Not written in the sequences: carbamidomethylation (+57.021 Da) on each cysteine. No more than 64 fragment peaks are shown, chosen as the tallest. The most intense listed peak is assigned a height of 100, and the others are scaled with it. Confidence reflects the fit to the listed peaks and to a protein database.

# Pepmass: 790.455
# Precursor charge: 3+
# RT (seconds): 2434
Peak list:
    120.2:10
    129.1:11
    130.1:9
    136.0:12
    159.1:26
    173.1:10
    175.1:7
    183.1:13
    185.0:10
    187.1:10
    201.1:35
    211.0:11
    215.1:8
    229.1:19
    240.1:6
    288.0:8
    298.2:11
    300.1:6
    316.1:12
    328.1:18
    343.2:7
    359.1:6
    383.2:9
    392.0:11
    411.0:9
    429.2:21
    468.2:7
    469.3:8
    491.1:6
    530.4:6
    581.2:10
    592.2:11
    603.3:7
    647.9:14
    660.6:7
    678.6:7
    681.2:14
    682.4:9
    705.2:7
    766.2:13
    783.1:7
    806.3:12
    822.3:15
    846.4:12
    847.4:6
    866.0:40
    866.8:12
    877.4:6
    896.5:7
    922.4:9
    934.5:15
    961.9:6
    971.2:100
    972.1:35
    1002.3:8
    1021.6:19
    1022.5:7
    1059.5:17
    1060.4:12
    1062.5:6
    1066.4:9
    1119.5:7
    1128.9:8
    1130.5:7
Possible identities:
  LDVTPLSLGIETAGGVMSVLIKR - firm, 99%
Modified residues: none | Molecular formula: C105H185N27O32S | Calculated mass: 2368.3400 Da | Intensity explained: 48% | Protein: Heat shock 70 kDa protein cognate 4 (Hsc70-4, P11147) | Location: 394-416 | Organism: Drosophila melanogaster | Termini: one end was not made by the enzyme | Residues the ladder does not order: L1-D2, S7-L8, I10-T12, G14-V16, M17-K22
Fragment ions: 175.1 = y1, 201.1 = a2, 211.0 = b2-H2O, 229.1 = b2, 300.1 = a3, 328.1 = b3, 429.2 = b4, 530.4 = y10++, 681.2 = y13++ or y20+++, 766.2 = y15++, 822.3 = y16++ or b8-NH3, 846.4 = y7, 847.4 = y7 iso1, 866.0 = y17++, 896.5 = b9, 922.4 = y18++, 971.2 = y19++, 1021.6 = y20++, 1059.5 = y10, 1060.4 = y10 iso1, 1130.5 = y11

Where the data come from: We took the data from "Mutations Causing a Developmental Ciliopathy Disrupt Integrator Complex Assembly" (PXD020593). Organisms in this study: Drosophila melanogaster and Homo sapiens. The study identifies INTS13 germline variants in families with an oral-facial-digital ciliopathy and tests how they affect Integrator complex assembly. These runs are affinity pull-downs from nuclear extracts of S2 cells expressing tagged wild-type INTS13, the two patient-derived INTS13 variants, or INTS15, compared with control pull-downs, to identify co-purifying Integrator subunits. Proteolytic enzyme: trypsin. Instrument | Orbitrap Fusion. MS2 resolution: low (0.5 m/z tolerance).